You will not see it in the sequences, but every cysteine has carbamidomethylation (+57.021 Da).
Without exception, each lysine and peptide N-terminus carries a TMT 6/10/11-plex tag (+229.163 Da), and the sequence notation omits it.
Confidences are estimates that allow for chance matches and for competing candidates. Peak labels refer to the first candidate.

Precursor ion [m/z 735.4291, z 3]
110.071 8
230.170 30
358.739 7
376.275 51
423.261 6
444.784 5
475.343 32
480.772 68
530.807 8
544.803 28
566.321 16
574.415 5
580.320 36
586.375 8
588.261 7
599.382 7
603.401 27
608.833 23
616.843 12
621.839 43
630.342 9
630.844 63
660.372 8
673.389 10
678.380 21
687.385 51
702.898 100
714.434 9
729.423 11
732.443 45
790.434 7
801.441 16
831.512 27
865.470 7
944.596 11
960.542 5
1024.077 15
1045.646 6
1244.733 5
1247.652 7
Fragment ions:
  376.275 y1 +K
  475.343 y2 +V
  603.401 y3 +Q
  732.443 y4 +E
  831.512 y5 +V
  944.596 y6 +L
  1045.646 y7 +T
  1244.733 y9 +QA
  358.739 b2 2+ +KE
  423.261 b3 2+ +E
  960.542 b4 +D
  480.772 b4 2+
  544.803 b5 2+ +Q
  580.320 b6 2+ +A
  630.844 b7 2+ +T
  687.385 b8 2+ +L
  801.441 b10 2+ +VE
  865.470 b11 2+ +Q
  586.375 y3-NH3
  714.434 y4-H2O
  621.839 b7-H2O 2+
  678.380 b8-H2O 2+
  729.423 p-H2O 3+
  230.170 whole tag
Rank 1: KEEDQATLVEQVK (confidence 0.99)
Modifications: only the fixed ones; Formula: C88[13C]12H169N20[15N]3O31; Calculated mass: 2203.2668 Da; Precursor error: -0.6 ppm; Explained intensity: 71%; Source protein: Arginine and serine rich coiled-coil 1 (RSRC1, A0A8V0XA21); Observed mass: 2203.265 Da; Stretches of unproven order: K1-E2

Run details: Taxonomy: Gallus gallus. Sample conditions: strain: specific-pathogen-free chicken; material: bursa of Fabricius; fraction: 5. Digestion protease: trypsin. The instrument in this experiment was Q Exactive Plus; ions were fragmented by HCD.